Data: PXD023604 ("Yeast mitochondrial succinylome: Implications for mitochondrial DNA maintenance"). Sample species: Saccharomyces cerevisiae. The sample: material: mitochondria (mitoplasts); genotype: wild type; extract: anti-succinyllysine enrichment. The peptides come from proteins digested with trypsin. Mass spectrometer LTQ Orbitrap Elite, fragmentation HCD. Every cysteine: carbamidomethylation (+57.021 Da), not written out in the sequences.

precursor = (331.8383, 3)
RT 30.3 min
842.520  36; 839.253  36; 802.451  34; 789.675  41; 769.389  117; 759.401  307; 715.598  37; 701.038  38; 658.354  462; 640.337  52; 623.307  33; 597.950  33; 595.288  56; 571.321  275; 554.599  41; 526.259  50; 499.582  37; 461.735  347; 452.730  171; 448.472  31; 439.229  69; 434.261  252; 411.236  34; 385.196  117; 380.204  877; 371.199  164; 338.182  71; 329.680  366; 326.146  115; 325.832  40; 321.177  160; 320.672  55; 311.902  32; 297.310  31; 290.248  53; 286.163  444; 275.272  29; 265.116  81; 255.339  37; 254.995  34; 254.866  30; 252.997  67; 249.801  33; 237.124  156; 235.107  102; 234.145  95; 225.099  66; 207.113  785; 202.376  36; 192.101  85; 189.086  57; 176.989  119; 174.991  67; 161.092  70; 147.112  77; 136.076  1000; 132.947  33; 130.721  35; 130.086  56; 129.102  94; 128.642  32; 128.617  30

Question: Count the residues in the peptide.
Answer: It has 9 residues.

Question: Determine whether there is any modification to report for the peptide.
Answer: No, none.

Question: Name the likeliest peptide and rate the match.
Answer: AYTSHLSSK
Estimated probability: 99%

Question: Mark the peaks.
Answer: 136.076 is immonium Y | 380.204 is y7²⁺ | 207.113 is a2 | 658.354 is y6 | 286.163 is y5²⁺ | 329.680 is y6²⁺ | 461.735 is y8²⁺ | 759.401 is y7 | 571.321 is y5 | 434.261 is y4 | 452.730 is y8-H2O²⁺ | 371.199 is y7-H2O²⁺ | 321.177 is y3 | 237.124 is internal YT-CO | 326.146 is internal TSH | 235.107 is b2 | 234.145 is y2 | 129.102 is y1-H2O | 265.116 is internal YT | 147.112 is y1 | 338.182 is internal SHL | 161.092 is y3²⁺ | 439.229 is internal TSHL | 225.099 is internal SH | 189.086 is internal TS | 130.086 is y1-NH3 | 320.672 is y6-H2O²⁺ | 640.337 is y6-H2O | 325.832 is precursor-H2O³⁺

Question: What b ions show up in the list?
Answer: b2.

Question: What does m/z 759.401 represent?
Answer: At m/z 759.401 the ion is y7, which denotes the last 7 residues (TSHLSSK), charge 1+.

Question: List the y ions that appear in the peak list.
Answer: y1, y2, y3, y4, y5, y6, y7 and y8.

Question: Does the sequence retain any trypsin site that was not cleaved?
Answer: No missed sites.